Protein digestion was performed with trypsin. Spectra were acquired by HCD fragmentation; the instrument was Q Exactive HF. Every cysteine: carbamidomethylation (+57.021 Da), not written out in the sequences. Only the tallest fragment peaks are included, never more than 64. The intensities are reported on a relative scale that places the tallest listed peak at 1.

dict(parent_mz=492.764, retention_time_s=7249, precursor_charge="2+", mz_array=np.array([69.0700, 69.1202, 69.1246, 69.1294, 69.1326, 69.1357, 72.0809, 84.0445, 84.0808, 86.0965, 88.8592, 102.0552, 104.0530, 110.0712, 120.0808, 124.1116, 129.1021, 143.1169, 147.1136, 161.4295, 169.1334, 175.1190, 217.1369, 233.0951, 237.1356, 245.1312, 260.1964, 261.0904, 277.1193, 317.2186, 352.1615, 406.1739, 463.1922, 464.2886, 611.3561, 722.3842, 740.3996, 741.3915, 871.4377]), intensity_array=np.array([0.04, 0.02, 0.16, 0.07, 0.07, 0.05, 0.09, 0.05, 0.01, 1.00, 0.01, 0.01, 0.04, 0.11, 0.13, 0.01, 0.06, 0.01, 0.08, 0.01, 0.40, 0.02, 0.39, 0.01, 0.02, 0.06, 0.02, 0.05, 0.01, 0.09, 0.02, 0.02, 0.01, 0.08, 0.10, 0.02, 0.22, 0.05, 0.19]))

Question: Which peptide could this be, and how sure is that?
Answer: IMEFFGLK
Confidence: 0.99

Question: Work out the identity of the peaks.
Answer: [(147.1136, "y1"), (260.1964, "y2"), (317.2186, "y3"), (464.2886, "y4"), (611.3561, "y5"), (740.3996, "y6"), (871.4377, "y7"), (245.1312, "b2"), (129.1021, "y1-H2O"), (722.3842, "y6-H2O"), (217.1369, "a2"), (233.0951, "internal ME-CO"), (261.0904, "internal ME"), (277.1193, "internal EF"), (84.0445, "imm. E-H2O"), (84.0808, "imm. K-NH3"), (86.0965, "imm. L/I"), (102.0552, "imm. E"), (104.0530, "imm. M"), (120.0808, "imm. F")]

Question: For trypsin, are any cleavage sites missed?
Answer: It has none.